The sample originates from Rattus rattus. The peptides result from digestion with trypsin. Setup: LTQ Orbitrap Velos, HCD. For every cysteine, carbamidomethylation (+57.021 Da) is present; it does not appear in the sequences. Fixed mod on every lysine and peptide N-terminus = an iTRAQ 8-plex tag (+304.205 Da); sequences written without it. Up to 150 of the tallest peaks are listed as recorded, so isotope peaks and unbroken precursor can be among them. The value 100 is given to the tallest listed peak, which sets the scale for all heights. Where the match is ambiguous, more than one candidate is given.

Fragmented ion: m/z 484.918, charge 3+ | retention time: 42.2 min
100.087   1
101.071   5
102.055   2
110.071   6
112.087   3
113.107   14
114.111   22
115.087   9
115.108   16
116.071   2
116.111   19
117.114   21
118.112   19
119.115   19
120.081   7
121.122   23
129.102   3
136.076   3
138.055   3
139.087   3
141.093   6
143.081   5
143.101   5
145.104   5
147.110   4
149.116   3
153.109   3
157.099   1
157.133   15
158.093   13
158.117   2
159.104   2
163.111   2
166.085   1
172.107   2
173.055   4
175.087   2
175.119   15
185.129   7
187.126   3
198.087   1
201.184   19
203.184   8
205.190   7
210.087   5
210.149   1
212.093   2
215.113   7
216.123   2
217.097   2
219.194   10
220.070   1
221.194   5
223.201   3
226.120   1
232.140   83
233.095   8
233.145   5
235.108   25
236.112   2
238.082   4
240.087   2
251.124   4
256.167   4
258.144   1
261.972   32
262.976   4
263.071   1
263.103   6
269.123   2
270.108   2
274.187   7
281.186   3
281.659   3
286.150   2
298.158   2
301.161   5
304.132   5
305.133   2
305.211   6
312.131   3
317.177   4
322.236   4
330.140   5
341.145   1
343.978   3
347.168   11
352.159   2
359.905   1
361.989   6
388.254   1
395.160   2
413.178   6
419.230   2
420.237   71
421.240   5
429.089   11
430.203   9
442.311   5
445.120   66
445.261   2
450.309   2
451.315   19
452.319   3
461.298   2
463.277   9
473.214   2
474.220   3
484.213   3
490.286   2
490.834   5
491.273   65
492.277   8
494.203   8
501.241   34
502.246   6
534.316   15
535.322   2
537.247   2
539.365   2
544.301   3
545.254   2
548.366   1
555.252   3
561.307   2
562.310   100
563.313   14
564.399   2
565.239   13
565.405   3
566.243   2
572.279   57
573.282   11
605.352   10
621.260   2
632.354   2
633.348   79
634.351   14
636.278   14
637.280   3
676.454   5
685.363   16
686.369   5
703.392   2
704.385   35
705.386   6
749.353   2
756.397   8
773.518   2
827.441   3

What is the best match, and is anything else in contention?
DAAAALAAM(ox)N(deam)GR (almost certain, 99%)

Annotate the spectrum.
112.09,Imm-R-NH3
113.11,reporter ion
114.11,reporter ion
115.09,int. AA-CO
115.11,reporter ion
116.11,reporter ion
117.11,reporter ion
118.11,reporter ion
119.12,reporter ion
121.12,reporter ion
143.08,int. AA
157.13,int. AL-CO
158.09,y1-NH3+
173.06,int. N(deam)G
175.12,y1+
185.13,int. AL
215.11,y2-NH3+
232.14,y2+
233.15,y2+ isotope
256.17,int. AAL
263.07,int. M(ox)N(deam)
305.21,intact tag
330.14,y3-NH3+
347.17,y3+
420.24,b1+
421.24,b1+ isotope
430.20,y4-CH4SO+
463.28,a2+
491.27,b2+
492.28,b2+ isotope
494.20,y4+
501.24,y5-CH4SO+
502.25,y5-CH4SO+ isotope
534.32,a3+
535.32,a3+ isotope
544.30,b3-H2O+
562.31,b3+
563.31,b3+ isotope
565.24,y5+
566.24,y5+ isotope
572.28,y6-CH4SO+
573.28,y6-CH4SO+ isotope
605.35,a4+
633.35,b4+
634.35,b4+ isotope
636.28,y6+
637.28,y6+ isotope
685.36,y7-CH4SO+
686.37,y7-CH4SO+ isotope
704.39,b5+
705.39,b5+ isotope
749.35,y7+
756.40,y8-CH4SO+
827.44,y9-CH4SO+

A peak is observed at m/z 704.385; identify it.
At m/z 704.385: b5+, corresponding to the first 5 residues (DAAAA), charge 1+.